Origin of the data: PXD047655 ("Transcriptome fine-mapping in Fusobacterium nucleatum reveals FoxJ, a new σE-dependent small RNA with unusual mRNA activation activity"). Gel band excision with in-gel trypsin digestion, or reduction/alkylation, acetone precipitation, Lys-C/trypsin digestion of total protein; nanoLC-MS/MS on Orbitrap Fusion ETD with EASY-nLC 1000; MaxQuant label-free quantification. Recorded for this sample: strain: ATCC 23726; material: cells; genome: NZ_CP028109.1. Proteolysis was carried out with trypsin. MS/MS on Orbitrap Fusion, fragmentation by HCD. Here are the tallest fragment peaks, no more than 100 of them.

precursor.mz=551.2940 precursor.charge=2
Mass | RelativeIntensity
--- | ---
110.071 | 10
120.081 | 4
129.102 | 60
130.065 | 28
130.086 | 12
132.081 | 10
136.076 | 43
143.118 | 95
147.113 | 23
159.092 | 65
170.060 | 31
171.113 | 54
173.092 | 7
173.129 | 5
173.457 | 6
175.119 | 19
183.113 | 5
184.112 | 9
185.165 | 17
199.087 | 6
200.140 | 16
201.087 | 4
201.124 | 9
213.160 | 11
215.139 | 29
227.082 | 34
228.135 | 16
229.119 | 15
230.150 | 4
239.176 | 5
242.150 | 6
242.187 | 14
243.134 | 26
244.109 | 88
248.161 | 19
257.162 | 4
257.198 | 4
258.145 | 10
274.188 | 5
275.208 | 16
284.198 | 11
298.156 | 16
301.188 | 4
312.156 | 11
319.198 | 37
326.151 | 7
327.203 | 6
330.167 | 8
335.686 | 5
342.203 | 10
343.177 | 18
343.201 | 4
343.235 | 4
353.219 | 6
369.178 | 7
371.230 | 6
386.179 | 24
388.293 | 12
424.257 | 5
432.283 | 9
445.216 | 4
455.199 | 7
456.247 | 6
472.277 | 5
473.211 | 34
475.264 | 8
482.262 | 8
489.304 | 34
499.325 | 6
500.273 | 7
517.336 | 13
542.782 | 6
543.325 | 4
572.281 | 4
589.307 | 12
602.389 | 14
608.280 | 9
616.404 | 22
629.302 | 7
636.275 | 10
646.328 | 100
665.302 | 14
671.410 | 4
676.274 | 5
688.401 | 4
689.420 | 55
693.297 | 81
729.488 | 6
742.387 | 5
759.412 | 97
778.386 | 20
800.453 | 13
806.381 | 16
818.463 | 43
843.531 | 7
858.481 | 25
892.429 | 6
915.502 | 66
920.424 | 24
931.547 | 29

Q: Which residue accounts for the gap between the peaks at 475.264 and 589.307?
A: The observed gap, 114.043, agrees with the residue mass of asparagine (N), 114.043.

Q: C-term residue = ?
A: R, arginine.

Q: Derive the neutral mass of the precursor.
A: 1100.573 Da, calculated as (m/z − 1.00728) × 2.

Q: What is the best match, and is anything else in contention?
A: WGVLGNSNVR
Confidence: firm, 99%

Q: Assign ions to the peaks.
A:
646.328  y(6)
759.412  y(7)
244.109  b(2)
915.502  y(9)
159.092  imm. W
858.481  y(8)
175.119  y(1)
343.177  b(3)
589.307  y(5)
475.264  y(4)
629.302  y(6)-NH3
327.203  internal-GVLG
542.782  prec-NH3²⁺
742.387  y(7)-NH3
274.188  y(2)
572.281  y(5)-NH3
257.162  y(2)-NH3
Likely interfering peptide: RNDSYGLNIVELKK [z=3] - y(1) 147.113, y(2) 275.208, b(3) 386.179, y(3) 388.293, b(4) 473.211, y(4) 517.336, y(5) 616.404, b(5) 636.275, b(6) 693.297, y(6) 729.488, b(7) 806.381, y(7) 843.531, b(8) 920.424